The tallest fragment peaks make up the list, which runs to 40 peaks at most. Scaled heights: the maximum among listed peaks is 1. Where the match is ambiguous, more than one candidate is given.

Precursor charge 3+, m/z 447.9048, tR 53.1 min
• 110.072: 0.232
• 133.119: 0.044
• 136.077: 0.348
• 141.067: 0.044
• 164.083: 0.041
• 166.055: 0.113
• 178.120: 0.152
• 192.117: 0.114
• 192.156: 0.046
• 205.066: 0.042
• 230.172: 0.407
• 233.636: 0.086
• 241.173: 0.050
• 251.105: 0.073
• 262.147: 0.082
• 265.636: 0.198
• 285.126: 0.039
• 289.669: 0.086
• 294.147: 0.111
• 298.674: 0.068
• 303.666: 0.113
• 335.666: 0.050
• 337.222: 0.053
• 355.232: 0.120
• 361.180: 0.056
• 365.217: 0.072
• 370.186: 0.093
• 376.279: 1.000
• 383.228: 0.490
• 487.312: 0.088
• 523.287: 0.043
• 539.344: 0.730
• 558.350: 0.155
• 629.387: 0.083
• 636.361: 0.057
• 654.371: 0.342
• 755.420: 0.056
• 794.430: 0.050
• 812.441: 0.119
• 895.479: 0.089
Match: [+229.1629]-H[+15.9949]M[+15.9949]GTDYK[+229.1629], probability 90%
Mods: a TMT 6/10/11-plex tag on the N-terminus, oxidation on H1, oxidation on M2 and a TMT 6/10/11-plex tag on K7
Monoisotopic mass: 1340.6800 Da
Mass error: +9.3 ppm
Intensity explained: 74%
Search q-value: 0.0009
Species: Desulfitobacterium hafniense
Assignments: 376.28 y1 +K[+229.1629], 539.34 y2 +Y, 654.37 y3 +D, 755.42 y4 +T, 812.44 y5 +G, 383.23 b1 +[+229.1629]-H[+15.9949], 192.12 b1++, 265.64 b2++ +M[+15.9949], 294.15 b3++ +G, 636.36 y3-H2O, 794.43 y5-H2O, 895.48 y6-CH4SO, 523.29 b3-CH4SO, 335.67 b4-H2O++, 355.23 a1, 205.07 M[+15.9949]G internal, 110.07 immonium H, 136.08 immonium Y, 230.17 cleaved tag

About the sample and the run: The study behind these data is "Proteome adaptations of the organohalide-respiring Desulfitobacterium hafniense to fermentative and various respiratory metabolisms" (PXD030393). Biological source: Desulfitobacterium hafniense DCB-2. The sample: strain: DCB-2; material: cells; extract: OFF-Gel peptide fraction; fraction: 05. Cleavage enzyme: trypsin. Fragmentation was carried out by HCD, with Orbitrap Fusion Lumos as the instrument.